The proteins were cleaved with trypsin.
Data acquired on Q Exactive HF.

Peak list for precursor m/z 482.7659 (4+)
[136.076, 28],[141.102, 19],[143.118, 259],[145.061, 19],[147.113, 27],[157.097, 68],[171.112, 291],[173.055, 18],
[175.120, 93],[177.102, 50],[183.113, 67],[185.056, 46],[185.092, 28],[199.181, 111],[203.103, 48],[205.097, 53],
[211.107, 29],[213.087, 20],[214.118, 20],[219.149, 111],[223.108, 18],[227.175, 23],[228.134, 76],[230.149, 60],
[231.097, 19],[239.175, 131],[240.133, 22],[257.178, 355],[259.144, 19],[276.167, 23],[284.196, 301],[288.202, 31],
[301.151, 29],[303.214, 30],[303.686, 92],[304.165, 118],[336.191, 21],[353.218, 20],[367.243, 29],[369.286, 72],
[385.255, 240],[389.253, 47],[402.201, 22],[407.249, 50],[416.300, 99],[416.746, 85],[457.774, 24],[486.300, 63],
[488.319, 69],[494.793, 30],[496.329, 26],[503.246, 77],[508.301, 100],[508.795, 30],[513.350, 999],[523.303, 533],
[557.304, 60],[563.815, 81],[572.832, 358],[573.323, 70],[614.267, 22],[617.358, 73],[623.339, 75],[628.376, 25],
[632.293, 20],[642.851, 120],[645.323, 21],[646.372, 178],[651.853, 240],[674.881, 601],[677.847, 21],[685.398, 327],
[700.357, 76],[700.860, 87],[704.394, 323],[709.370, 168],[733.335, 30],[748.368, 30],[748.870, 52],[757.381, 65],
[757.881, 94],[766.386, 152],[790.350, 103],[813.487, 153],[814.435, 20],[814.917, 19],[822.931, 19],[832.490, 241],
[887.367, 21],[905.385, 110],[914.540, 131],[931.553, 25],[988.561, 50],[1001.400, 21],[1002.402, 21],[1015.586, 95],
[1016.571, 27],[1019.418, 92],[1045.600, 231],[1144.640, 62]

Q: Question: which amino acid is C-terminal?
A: Lysine (K).

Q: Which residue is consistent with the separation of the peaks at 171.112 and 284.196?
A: The two peaks differ by 113.084; this matches leucine or isoleucine (L/I), residue mass 113.084.

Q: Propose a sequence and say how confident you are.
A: IGLLNN[Deamidated]GTETTKGDPLRK [near certain]

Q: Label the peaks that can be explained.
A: 143.118 [a2]; 145.061 [internal N[Deamidated]G-28]; 147.113 [y1]; 171.112 [b2]; 173.055 [internal N[Deamidated]G]; 185.092 [internal DP-28]; 199.181 [internal LL-28]; 203.103 [internal TT]; 213.087 [internal DP]; 227.175 [internal LL]; 228.134 [internal LN]; 230.149 [internal TK]; 231.097 [internal TE]; 257.178 [y4(2+)]; 284.196 [b3]; 301.151 [internal KGD]; 303.214 [y2]; 367.243 [internal PLR]; 407.249 [y7(2+)]; 416.300 [y3]; 457.774 [y8(2+)]; 496.329 [y4-17]; 508.301 [y9(2+)]; 513.350 [y4]; 563.815 [y10-18(2+)]; 623.339 [y11(2+)]; 628.376 [y5]; 642.851 [y12-18(2+)]; 651.853 [y12(2+)]; 685.398 [y6]; 700.357 [y13-18(2+)]; 700.860 [y13-17(2+)]; 709.370 [y13(2+)]; 748.368 [b15-17(2+)]; 748.870 [b15-17(2+)+i]; 757.381 [y14-18(2+)]; 757.881 [y14-17(2+)]; 766.386 [y14(2+)]; 813.487 [y7]; 822.931 [y15(2+)]; 914.540 [y8]; 1015.586 [y9]; 1144.640 [y10]

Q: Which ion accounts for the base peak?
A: m/z 513.350 is identified as y4, representing the last 4 residues (PLRK), charge 1+.

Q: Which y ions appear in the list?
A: y1, y2, y3, y4, y5, y6, y7, y8, y9, y10, y11, y12, y13, y14 and y15.

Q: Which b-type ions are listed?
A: b2 and b3.

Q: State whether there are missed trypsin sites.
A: After K12 and R17; 2 in total.